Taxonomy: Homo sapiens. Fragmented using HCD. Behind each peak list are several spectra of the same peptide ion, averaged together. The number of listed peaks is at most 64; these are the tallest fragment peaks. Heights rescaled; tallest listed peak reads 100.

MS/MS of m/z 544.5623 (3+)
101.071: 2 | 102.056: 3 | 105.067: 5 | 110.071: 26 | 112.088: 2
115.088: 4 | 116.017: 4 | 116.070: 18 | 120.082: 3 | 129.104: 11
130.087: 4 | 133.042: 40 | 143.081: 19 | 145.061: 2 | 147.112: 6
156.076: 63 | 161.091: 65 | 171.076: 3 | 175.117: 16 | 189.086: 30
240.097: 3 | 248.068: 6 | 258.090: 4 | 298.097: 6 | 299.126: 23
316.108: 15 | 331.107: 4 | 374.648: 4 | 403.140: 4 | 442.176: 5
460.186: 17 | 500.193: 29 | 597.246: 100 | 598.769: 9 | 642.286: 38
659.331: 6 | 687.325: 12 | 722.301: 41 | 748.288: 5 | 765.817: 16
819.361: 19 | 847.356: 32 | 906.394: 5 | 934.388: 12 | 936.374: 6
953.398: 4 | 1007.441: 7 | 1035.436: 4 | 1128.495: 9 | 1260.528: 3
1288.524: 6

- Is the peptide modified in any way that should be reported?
  Affirmative: carbamidomethylation on C3, carbamidomethylation on C8 and carbamidomethylation on C13.

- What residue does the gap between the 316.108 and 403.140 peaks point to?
  gap=87.032; residue=serine (S); residue mass=87.032

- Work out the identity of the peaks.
  156.076 -> y(1) | 316.108 -> y(2) | 403.140 -> y(3) | 500.193 -> y(4) | 597.246 -> y(5) | 299.126 -> y(5)^2 | 953.398 -> y(8) | 598.769 -> y(10)^2 | 642.286 -> y(11)^2 | 722.301 -> y(12)^2 | 765.817 -> y(13)^2 | 189.086 -> b(2) | 936.374 -> b(8) | 1035.436 -> b(9) | 298.097 -> y(2)-18 | 171.076 -> b(2)-18 | 331.107 -> b(3)-18 | 161.091 -> a(2) | 1007.441 -> a(9) | 248.068 -> SC[+57.0215] internal | 258.090 -> PC[+57.0215] internal | 442.176 -> PPSC[+57.0215] internal | 110.071 -> immonium H | 112.088 -> immonium R-17 | 133.042 -> immonium C(cam)

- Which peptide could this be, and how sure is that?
    TSC[+57.0215]SSRPC[+57.0215]VPPSC[+57.0215]H [secure, 99%]